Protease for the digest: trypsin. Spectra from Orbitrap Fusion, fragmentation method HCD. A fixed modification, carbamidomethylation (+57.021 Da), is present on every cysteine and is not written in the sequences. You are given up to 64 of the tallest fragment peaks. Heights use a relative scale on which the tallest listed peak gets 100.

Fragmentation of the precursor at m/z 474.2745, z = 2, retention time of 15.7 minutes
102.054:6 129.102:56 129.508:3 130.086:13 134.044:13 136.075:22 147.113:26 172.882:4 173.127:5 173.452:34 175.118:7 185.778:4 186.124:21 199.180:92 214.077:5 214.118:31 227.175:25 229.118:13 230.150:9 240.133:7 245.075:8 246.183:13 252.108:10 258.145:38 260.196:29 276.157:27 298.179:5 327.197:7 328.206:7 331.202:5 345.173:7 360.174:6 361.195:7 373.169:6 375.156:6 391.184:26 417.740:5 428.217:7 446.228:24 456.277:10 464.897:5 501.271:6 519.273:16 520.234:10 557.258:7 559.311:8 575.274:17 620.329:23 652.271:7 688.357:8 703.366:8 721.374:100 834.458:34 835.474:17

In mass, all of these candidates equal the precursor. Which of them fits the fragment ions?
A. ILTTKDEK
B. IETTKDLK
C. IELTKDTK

The answer is A, ILTTKDEK.

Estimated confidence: very strong, 99%
Peak labels:
* 102.054 = E immonium
* 129.102 = y1-H2O+
* 130.086 = y1-NH3+
* 147.113 = y1+
* 199.180 = a2+
* 227.175 = b2+
* 230.150 = TK internal
* 245.075 = DE internal
* 258.145 = y2-H2O+
* 276.157 = y2+
* 361.195 = y6++
* 373.169 = y3-H2O+
* 391.184 = y3+
* 417.740 = y7++
* 446.228 = TTKD internal
* 501.271 = y4-H2O+
* 519.273 = y4+
* 620.329 = y5+
* 703.366 = y6-H2O+
* 721.374 = y6+
* 834.458 = y7+